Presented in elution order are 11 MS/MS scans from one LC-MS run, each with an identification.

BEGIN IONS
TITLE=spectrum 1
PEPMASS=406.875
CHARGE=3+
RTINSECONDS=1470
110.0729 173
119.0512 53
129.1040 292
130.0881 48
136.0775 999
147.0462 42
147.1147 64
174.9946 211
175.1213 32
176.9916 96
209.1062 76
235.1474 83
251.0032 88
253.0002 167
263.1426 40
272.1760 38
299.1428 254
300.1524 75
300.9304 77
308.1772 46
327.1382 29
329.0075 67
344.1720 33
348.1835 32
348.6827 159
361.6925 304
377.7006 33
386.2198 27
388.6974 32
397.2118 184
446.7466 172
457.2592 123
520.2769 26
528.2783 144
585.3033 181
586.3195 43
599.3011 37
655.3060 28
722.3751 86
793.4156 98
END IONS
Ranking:
- YYVAHQANPR [fairly high]
Cleavages seen: 8 of 9; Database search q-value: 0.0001
Peak assignments: 110.0729 = imm H | 136.0775 = imm Y | 175.1213 = y1 | 209.1062 = AH internal | 235.1474 = YV-CO internal | 263.1426 = YV internal | 272.1760 = y2 | 299.1428 = a2 | 308.1772 = VAH internal | 327.1382 = b2 | 361.6925 = y6^2 | 386.2198 = y3 | 388.6974 = y7-NH3^2 | 397.2118 = y7^2 | 446.7466 = y8^2 | 457.2592 = y4 | 528.2783 = y9^2 | 722.3751 = y6 | 793.4156 = y7

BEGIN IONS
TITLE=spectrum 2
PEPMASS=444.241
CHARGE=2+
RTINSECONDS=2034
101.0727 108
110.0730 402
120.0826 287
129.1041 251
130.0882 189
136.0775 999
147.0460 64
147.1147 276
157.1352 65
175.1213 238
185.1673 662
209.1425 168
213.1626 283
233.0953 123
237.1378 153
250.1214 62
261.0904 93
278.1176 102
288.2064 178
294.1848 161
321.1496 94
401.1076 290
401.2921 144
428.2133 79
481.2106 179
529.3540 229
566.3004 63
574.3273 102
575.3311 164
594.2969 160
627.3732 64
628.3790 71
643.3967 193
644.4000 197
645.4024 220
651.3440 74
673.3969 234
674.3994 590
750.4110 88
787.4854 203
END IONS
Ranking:
- HVDEIFK [high]
Cleavages seen: 5 of 6; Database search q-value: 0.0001
Peak assignments: 110.0730 = imm H | 120.0826 = imm F | 129.1041 = y1-H2O | 130.0882 = y1-NH3 | 147.1147 = y1 | 209.1425 = a2 | 237.1378 = b2 | 294.1848 = y2 | 481.2106 = b4 | 566.3004 = a5 | 594.2969 = b5 | 651.3440 = y5 | 750.4110 = y6

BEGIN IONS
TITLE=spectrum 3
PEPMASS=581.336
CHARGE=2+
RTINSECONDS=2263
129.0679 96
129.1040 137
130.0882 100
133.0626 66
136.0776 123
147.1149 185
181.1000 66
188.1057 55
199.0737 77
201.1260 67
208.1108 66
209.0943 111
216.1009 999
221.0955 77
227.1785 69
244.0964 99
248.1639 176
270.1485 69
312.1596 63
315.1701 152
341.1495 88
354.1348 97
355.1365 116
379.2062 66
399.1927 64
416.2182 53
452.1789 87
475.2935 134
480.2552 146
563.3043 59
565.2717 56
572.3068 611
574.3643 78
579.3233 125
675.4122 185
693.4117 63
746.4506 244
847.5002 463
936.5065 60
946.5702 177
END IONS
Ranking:
- TNVTATVSQIK [high]
Cleavages seen: 7 of 10; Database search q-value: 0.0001
Peak assignments: 129.1040 = y1-H2O | 130.0882 = y1-NH3 | 147.1149 = y1 | 188.1057 = a2 | 199.0737 = b2-NH3 | 201.1260 = VT internal | 216.1009 = b2 | 315.1701 = b3 | 399.1927 = b4-NH3 | 416.2182 = b4 | 475.2935 = y4 | 574.3643 = y5 | 675.4122 = y6 | 746.4506 = y7 | 847.5002 = y8 | 946.5702 = y9

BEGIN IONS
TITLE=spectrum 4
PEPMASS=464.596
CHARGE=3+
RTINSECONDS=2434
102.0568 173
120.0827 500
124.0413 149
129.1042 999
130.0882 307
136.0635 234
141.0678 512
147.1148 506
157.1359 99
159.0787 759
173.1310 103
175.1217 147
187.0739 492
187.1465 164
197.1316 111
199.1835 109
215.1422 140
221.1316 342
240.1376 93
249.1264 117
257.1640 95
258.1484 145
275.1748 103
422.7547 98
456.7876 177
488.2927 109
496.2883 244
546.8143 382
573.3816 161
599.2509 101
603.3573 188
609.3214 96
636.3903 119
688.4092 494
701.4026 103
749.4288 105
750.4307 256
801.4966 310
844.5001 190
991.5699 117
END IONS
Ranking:
- GELTFNDKVIQK [high]
Cleavages seen: 6 of 11; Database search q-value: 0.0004
Peak assignments: 102.0568 = imm E | 120.0827 = imm F | 129.1042 = y1-H2O | 130.0882 = y1-NH3 | 147.1148 = y1 | 159.0787 = a2 | 187.0739 = b2 | 187.1465 = LT-CO internal | 197.1316 = LT-H2O internal | 215.1422 = LT internal | 221.1316 = TF-CO internal | 249.1264 = TF internal | 257.1640 = y2-H2O | 258.1484 = y2-NH3 | 275.1748 = y2 | 422.7547 = y7^2 | 496.2883 = y8^2 | 546.8143 = y9^2 | 603.3573 = y10^2 | 844.5001 = y7 | 991.5699 = y8

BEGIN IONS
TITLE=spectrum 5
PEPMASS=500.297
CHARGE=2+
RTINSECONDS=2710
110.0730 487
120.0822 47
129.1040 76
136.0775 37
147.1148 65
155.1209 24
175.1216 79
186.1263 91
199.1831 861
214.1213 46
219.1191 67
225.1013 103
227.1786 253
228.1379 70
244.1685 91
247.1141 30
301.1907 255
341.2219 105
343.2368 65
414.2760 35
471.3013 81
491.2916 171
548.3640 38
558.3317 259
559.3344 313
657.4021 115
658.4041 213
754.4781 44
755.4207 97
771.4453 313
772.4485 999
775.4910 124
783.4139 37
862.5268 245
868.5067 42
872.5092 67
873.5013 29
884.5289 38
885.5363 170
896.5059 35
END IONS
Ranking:
- HSNLFLIR [high]
Cleavages seen: 4 of 7; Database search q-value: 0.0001
Peak assignments: 110.0730 = imm H | 120.0822 = imm F | 175.1216 = y1 | 225.1013 = b2 | 491.2916 = prec-H2O^2 | 548.3640 = y4 | 775.4910 = y6 | 862.5268 = y7
Apparently also in the isolation window: LLNVSGIGPK, charge 2, m/z 499.31; its peaks: 147.1148 = y1 | 227.1786 = b2 | 244.1685 = y2 | 301.1907 = y3 | 341.2219 = b3 | 414.2760 = y4 | 471.3013 = y5 | 558.3317 = y6 | 657.4021 = y7 | 771.4453 = y8 | 884.5289 = y9

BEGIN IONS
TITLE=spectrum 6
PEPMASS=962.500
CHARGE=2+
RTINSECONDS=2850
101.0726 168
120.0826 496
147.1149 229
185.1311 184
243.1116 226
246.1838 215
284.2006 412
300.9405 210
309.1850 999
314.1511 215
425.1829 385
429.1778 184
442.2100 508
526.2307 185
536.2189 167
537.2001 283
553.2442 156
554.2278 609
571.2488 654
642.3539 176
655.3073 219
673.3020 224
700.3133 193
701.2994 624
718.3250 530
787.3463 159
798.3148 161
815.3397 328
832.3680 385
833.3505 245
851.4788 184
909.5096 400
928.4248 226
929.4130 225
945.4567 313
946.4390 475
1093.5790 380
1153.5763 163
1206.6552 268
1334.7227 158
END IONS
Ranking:
- VAIVEQMEDPAVAHGMVK [fairly high]
Cleavages seen: 6 of 17; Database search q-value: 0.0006
Peak assignments: 101.0726 = imm Q | 147.1149 = y1 | 246.1838 = y2 | 284.2006 = b3 | 642.3539 = y6 | 909.5096 = y9 | 1153.5763 = y11

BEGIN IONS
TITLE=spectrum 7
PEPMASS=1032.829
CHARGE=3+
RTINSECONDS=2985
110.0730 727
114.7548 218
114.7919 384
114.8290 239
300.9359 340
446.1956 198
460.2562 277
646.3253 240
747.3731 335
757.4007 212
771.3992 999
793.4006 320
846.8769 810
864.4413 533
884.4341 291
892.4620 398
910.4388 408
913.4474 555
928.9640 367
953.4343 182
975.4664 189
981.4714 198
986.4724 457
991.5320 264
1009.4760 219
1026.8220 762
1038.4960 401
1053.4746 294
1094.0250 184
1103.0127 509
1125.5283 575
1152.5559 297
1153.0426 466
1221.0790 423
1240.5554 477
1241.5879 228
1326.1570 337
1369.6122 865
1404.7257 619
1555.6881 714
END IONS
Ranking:
- ATADSPIHVVAENVHWEDSGAYTGETSPR [high]
Cleavages seen: 18 of 28; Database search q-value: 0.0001; Species: Leuconostoc gasicomitatum
Peak assignments: 110.0730 = imm H | 446.1956 = b5 | 460.2562 = y4 | 646.3253 = y6 | 747.3731 = y7 | 771.3992 = b15^2 | 793.4006 = b8 | 846.8769 = y15^2 | 864.4413 = b16^2 | 892.4620 = b9 | 910.4388 = y8 | 928.9640 = b17^2 | 953.4343 = y17^2 | 975.4664 = y27^3 | 981.4714 = y9 | 986.4724 = b18^2 | 991.5320 = b10 | 1026.8220 = prec-H2O^3 | 1038.4960 = y10 | 1053.4746 = y19^2 | 1094.0250 = b21^2 | 1103.0127 = y20^2 | 1125.5283 = y11 | 1152.5559 = y21^2 | 1221.0790 = y22^2 | 1240.5554 = y12 | 1326.1570 = y24^2 | 1369.6122 = y13 | 1404.7257 = b14 | 1555.6881 = y14

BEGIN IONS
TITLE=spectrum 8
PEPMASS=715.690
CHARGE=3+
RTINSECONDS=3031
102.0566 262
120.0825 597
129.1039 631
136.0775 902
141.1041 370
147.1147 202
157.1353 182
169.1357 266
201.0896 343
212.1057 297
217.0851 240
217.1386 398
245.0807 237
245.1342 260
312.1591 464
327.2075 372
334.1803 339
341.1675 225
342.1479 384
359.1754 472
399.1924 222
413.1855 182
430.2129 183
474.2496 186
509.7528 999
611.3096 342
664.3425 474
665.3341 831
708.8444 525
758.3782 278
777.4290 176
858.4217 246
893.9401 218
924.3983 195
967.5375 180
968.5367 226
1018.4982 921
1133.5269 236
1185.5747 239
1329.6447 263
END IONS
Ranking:
- NPFAGEISPVDPYFHQNGR [high]
Cleavages seen: 10 of 18; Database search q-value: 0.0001
Peak assignments: 102.0566 = imm E | 120.0825 = imm F | 136.0775 = imm Y | 212.1057 = b2 | 312.1591 = PVD internal | 341.1675 = b3-H2O | 342.1479 = b3-NH3 | 359.1754 = b3 | 399.1924 = SPVD internal | 413.1855 = b4-NH3 | 430.2129 = b4 | 474.2496 = y4 | 509.7528 = y8^2 | 611.3096 = y5 | 665.3341 = y11^2 | 708.8444 = y12^2 | 758.3782 = y6 | 858.4217 = y15^2 | 893.9401 = y16^2 | 1018.4982 = y8 | 1133.5269 = y9 | 1329.6447 = y11

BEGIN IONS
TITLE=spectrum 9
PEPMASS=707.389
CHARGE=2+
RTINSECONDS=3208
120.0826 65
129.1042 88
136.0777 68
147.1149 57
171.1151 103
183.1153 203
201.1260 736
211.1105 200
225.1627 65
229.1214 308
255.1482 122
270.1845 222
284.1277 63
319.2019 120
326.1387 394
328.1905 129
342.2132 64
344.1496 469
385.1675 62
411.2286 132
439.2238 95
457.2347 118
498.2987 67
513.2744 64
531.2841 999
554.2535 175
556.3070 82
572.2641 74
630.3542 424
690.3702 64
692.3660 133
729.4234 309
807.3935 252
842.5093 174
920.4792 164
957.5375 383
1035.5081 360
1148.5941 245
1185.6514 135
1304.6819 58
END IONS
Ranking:
- EVDIDLVVPDATK [high]
Cleavages seen: 9 of 12; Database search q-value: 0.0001; Species: Leuconostoc gasicomitatum
Peak assignments: 129.1042 = y1-H2O | 147.1149 = y1 | 201.1260 = a2 | 211.1105 = b2-H2O | 229.1214 = b2 | 284.1277 = PDA internal | 319.2019 = y3 | 326.1387 = b3-H2O | 328.1905 = VDI internal | 344.1496 = b3 | 411.2286 = VVPD internal | 439.2238 = b4-H2O | 457.2347 = b4 | 513.2744 = y5-H2O | 531.2841 = y5 | 554.2535 = b5-H2O | 572.2641 = b5 | 630.3542 = y6 | 729.4234 = y7 | 842.5093 = y8 | 957.5375 = y9 | 1148.5941 = b11-H2O | 1185.6514 = y11

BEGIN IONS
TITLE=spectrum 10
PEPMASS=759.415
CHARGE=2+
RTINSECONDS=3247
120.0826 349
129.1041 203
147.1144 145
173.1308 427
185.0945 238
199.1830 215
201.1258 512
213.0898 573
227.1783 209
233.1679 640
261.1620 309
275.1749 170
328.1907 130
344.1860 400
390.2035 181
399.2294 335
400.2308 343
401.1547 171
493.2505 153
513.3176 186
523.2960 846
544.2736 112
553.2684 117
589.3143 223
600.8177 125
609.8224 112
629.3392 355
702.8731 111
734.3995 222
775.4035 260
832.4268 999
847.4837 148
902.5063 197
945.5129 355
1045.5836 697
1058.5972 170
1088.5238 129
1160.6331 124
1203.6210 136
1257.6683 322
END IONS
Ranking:
- IFPDPTIQITMNK [high]
Cleavages seen: 8 of 12; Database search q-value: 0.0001
Peak assignments: 120.0826 = imm F | 129.1041 = y1-H2O | 147.1144 = y1 | 233.1679 = a2 | 261.1620 = b2 | 493.2505 = y4 | 523.2960 = y9^2 | 589.3143 = y5-NH3 | 629.3392 = y11^2 | 702.8731 = y12^2 | 734.3995 = y6 | 847.4837 = y7 | 1045.5836 = y9 | 1257.6683 = b11

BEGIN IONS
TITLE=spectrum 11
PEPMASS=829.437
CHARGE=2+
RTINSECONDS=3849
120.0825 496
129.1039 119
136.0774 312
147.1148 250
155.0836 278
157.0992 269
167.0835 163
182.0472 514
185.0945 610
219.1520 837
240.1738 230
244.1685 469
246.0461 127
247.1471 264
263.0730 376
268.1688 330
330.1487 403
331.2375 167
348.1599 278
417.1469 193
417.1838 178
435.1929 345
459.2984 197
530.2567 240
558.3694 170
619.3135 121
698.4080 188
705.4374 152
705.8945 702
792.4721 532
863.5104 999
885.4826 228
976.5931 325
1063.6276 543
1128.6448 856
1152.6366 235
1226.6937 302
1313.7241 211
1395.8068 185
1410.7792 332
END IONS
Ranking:
- DM[+15.9949]PGLPDVLFVVDPK [fairly high]
Cleavages seen: 5 of 14; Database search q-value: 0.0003
Peak assignments: 120.0825 = imm F | 129.1039 = y1-H2O | 147.1148 = y1 | 244.1685 = y2 | 263.0730 = b2 | 268.1688 = PGL internal | 417.1469 = b4 | 698.4080 = y13^2 | 1128.6448 = y10 | 1395.8068 = y13
Apparently also in the isolation window: FVPSYSIASFVQAIK, charge 2, m/z 828.97; its peaks: 247.1471 = b2 | 331.2375 = y3 | 459.2984 = y4 | 558.3694 = y5 | 705.4374 = y6 | 792.4721 = y7 | 863.5104 = y8 | 976.5931 = y9 | 1063.6276 = y10 | 1226.6937 = y11 | 1313.7241 = y12 | 1410.7792 = y13

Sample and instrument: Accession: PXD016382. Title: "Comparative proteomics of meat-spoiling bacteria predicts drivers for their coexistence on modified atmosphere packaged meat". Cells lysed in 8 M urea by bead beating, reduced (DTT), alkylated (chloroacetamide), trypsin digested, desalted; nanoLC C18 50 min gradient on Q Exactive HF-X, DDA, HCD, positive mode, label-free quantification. Experimental condition: material: bacterial cells; medium: meat simulation medium; time: exponential growth phase. The peptides result from digestion with trypsin. Instrument and fragmentation method: Q Exactive HF-X, HCD.